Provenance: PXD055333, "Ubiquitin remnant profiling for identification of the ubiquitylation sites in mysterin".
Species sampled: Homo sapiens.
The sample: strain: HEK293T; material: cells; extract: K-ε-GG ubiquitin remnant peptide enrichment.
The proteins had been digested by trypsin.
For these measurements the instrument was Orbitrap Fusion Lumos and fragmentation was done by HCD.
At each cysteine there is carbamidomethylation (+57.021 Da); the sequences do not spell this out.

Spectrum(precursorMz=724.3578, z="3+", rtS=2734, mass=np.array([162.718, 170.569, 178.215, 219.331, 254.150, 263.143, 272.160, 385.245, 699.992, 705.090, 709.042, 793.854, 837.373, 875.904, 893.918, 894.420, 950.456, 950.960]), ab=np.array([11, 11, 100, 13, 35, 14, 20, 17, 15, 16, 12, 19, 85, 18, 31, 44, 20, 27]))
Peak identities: [(793.85, "y13(2+)"), (837.37, "y14(2+) +S"), (893.92, "y15(2+) +I"), (950.46, "y16(2+) +L"), (272.16, "b3 +GTI"), (385.25, "b4 +L"), (254.15, "b3-18"), (894.42, "y15(2+)+i"), (950.96, "y16(2+)+i")]
Match: GTILISSEEGETEANNHK[GG]K - 50%; alternatively GTILISSEEGETEANNHKK[GG] - 10%
Measured neutral mass: 2170.052 Da